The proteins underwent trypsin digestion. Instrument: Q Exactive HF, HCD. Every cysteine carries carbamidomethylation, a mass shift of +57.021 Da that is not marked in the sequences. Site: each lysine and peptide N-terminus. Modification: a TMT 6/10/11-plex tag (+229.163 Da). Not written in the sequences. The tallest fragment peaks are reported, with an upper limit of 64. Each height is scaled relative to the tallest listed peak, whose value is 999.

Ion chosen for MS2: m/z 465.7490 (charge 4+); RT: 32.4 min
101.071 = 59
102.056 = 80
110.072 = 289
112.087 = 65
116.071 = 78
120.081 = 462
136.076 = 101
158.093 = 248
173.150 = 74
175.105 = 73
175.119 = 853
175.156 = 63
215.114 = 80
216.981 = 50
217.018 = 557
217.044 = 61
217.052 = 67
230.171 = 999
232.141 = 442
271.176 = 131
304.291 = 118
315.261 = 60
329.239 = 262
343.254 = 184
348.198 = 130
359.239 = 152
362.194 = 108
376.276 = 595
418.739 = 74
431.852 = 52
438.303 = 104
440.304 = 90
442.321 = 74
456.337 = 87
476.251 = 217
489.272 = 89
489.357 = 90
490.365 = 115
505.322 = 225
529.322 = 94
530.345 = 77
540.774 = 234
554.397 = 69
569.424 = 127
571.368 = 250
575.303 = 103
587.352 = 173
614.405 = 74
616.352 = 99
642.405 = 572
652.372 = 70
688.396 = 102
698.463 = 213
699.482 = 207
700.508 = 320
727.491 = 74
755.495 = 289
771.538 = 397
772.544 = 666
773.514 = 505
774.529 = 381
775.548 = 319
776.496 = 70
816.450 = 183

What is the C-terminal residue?
Lysine [K].

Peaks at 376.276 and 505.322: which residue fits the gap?
The peaks are 129.046 apart, matching glutamate (E) with residue mass 129.043.

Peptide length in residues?
The peptide is 11 residues long.

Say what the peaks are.
y1 +K (376.276); y2 +E (505.322); b2 +MQ (489.272); b4++ +PH (362.194); b5++ +L (418.739); b6++ +D (476.251); b7++ +E (540.774); y3-NH3 (616.352); Imm-Q (101.071); Imm-E (102.056); Imm-H (110.072); Imm-F (120.081); tag ion (230.171)

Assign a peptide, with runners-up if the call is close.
{"MQPHLDEFQEK": 0.99}

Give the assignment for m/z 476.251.
mz=476.251; ion=b6++; description=the first 6 residues (MQPHLD), charge 2+